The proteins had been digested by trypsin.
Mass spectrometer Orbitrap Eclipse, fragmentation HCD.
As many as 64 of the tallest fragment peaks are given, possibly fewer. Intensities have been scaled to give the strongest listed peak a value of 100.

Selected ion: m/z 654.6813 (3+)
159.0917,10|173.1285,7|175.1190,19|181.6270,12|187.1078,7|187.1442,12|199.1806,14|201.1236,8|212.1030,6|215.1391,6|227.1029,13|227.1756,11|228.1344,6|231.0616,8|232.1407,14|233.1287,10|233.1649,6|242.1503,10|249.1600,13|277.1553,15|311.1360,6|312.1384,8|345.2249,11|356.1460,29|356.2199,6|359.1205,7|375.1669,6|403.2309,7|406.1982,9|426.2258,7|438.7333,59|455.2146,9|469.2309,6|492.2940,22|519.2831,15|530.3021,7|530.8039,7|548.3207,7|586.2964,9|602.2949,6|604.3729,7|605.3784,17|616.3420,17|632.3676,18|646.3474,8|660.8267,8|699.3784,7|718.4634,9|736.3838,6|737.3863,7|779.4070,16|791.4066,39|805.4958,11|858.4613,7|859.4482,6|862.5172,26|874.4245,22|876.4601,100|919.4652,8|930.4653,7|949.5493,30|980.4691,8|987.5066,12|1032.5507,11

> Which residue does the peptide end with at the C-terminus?
Residue: lysine (K).

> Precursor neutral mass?
1961.022 Da; that is (m/z − 1.00728) times 3.

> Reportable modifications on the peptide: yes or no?
No.

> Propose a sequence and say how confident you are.
LLEYLPEEVPYNVQQK [99%]

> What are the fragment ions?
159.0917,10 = ?|173.1285,7 = ?|175.1190,19 = ?|181.6270,12 = ?|187.1078,7 = ?|187.1442,12 = ?|199.1806,14 = a2|201.1236,8 = ?|212.1030,6 = ?|215.1391,6 = ?|227.1029,13 = ?|227.1756,11 = b2|228.1344,6 = ?|231.0616,8 = ?|232.1407,14 = ?|233.1287,10 = ?|233.1649,6 = ?|242.1503,10 = ?|249.1600,13 = ?|277.1553,15 = ?|311.1360,6 = ?|312.1384,8 = ?|345.2249,11 = ?|356.1460,29 = int(PEE)|356.2199,6 = b3|359.1205,7 = ?|375.1669,6 = int(PYN)|403.2309,7 = y3|406.1982,9 = int(LEY)|426.2258,7 = ?|438.7333,59 = y7²⁺|455.2146,9 = int(PEEV)|469.2309,6 = int(LPEE)|492.2940,22 = ?|519.2831,15 = b4|530.3021,7 = ?|530.8039,7 = ?|548.3207,7 = ?|586.2964,9 = ?|602.2949,6 = int(PYNVQ)|604.3729,7 = a5|605.3784,17 = ?|616.3420,17 = y5|632.3676,18 = b5|646.3474,8 = ?|660.8267,8 = ?|699.3784,7 = ?|718.4634,9 = ?|736.3838,6 = ?|737.3863,7 = ?|779.4070,16 = y6|791.4066,39 = ?|805.4958,11 = ?|858.4613,7 = b7|859.4482,6 = ?|862.5172,26 = ?|874.4245,22 = ?|876.4601,100 = y7|919.4652,8 = ?|930.4653,7 = ?|949.5493,30 = ?|980.4691,8 = ?|987.5066,12 = b8|1032.5507,11 = ?

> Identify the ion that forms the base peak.
m/z 876.4601 corresponds to y7, i.e. the last 7 residues (PYNVQQK), charge 1+.

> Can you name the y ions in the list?
y3, y5, y6 and y7.